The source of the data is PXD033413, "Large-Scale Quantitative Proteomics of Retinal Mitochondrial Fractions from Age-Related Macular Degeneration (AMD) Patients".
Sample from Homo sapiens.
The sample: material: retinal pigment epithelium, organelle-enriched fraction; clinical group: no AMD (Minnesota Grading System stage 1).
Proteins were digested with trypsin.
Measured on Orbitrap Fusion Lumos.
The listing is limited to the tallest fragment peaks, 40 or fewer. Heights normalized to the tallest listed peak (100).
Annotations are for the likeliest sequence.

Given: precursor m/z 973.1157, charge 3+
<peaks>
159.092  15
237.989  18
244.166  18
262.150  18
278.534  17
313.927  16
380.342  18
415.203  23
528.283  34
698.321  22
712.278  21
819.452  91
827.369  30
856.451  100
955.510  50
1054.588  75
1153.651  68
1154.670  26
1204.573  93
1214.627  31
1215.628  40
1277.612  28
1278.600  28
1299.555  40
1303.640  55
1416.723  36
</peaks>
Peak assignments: y2 244.17, y7 819.45, y11 1277.61, b7 698.32, b8 827.37, b12 1299.56
Possible peptides: {"VGHMSSVELDDELLDPDMDPPHPFPK": "about even, 60%", "something else": "about even, 40%"}
Precursor neutral mass: 2916.325 Da